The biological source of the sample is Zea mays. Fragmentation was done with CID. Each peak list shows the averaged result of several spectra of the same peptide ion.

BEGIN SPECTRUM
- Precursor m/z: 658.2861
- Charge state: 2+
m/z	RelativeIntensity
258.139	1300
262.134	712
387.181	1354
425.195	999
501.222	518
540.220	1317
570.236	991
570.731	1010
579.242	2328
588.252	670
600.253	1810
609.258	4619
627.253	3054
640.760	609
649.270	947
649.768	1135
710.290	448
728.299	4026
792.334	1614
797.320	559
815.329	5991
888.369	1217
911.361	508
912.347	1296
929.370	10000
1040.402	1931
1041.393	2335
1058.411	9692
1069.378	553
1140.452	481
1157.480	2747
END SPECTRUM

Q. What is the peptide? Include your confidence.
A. SAVENSTSDYDK (very high, 99%)

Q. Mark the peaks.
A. 258.139 b3; 262.134 y2; 387.181 b4; 425.195 y3; 501.222 b5; 540.220 y4; 570.731 y10-NH3^2; 579.242 y10^2; 588.252 b6; 627.253 y5; 649.270 prec-H2O^2; 649.768 prec-NH3^2; 710.290 y6-H2O; 728.299 y6; 797.320 y7-H2O; 815.329 y7; 911.361 y8-H2O; 912.347 y8-NH3; 929.370 y8; 1040.402 y9-H2O; 1041.393 y9-NH3; 1058.411 y9; 1140.452 y10-NH3; 1157.480 y10

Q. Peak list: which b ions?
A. b3, b4, b5 and b6.

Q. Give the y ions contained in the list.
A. y2, y3, y4, y5, y6, y7, y8, y9 and y10.